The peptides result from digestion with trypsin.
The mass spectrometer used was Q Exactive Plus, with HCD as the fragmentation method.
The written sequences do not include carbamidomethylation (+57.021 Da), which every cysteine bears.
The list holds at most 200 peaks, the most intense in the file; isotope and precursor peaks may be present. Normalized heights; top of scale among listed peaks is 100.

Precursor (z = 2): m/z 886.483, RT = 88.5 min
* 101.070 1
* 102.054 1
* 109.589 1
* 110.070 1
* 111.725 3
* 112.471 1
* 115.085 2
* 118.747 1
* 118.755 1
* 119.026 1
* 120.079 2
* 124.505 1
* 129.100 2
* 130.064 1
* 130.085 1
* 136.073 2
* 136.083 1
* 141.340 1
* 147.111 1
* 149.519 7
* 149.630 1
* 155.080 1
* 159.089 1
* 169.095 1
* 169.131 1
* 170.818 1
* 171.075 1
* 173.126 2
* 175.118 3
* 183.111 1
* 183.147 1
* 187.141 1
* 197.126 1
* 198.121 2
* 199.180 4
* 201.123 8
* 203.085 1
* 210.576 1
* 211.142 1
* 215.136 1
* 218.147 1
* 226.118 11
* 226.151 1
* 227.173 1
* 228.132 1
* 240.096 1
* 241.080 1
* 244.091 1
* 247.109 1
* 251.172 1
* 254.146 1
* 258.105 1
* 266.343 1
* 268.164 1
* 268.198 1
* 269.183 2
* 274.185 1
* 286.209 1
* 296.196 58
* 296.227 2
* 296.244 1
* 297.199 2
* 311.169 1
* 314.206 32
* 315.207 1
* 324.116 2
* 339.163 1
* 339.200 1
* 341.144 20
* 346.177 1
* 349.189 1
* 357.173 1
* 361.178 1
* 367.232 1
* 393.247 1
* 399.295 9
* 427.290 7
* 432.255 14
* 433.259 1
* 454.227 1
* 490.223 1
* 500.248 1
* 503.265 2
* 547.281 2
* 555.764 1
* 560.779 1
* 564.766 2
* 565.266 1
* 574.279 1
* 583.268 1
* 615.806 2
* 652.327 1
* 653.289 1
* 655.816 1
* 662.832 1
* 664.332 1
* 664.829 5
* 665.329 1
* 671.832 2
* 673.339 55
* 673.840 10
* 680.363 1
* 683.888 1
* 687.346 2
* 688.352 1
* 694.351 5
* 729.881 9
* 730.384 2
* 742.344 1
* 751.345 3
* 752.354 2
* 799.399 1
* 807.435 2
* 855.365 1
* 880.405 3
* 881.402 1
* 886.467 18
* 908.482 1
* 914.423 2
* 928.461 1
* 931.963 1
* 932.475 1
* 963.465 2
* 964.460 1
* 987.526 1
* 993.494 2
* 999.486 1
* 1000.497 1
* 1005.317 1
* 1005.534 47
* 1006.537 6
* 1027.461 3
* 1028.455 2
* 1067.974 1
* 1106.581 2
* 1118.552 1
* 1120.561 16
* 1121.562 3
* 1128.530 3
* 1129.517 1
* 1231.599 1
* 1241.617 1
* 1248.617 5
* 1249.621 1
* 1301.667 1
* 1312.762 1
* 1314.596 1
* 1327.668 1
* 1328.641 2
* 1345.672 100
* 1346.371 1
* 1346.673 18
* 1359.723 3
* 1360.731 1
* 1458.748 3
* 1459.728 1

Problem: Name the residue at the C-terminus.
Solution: R, arginine.

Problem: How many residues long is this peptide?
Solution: Residues: 16.

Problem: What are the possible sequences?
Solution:
* LSIIPQDPTLFDGTVR (confidence 0.99)

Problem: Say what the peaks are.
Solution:
  175.12 y1
  274.19 y2
  432.26 y4
  547.28 y5
  694.35 y6
  807.44 y7
  908.48 y8
  1005.53 y9
  503.27 y9++
  1120.56 y10
  560.78 y10++
  1248.62 y11
  1345.67 y12
  673.34 y12++
  1458.75 y13
  729.88 y13++
  201.12 b2
  314.21 b3
  427.29 b4
  987.53 y9-H2O
  1231.60 y11-NH3
  615.81 y11-H2O++
  1327.67 y12-H2O
  1328.64 y12-NH3
  664.33 y12-H2O++
  664.83 y12-NH3++
  183.11 b2-H2O
  296.20 b3-H2O
  173.13 a2
  286.21 a3
  399.30 a4
  183.15 internal-IP-CO
  197.13 internal-TL-H2O
  199.18 internal-II-CO
  211.14 internal-IP
  215.14 internal-TL
  226.12 internal-PQ
  227.17 internal-II
  244.09 internal-QD
  339.20 internal-IPQ
  341.14 internal-PQD
  454.23 internal-IPQD
  652.33 internal-PQDPTL
  101.07 imm. Q
  120.08 imm. F
  297.20 b3-H2O isotope
  315.21 b3 isotope
  433.26 y4 isotope
  665.33 y12-NH3++ isotope
  673.84 y12++ isotope
  730.38 y13++ isotope
  1006.54 y9 isotope
  1121.56 y10 isotope
  1249.62 y11 isotope
  1346.67 y12 isotope
Likely also present: EQVFSTYSDNQPGVLIQVYEGER (3+), giving b3 357.17, y4 490.22, y5 653.29, y6 752.35, y8 993.49, y9 1106.58, y12 1359.72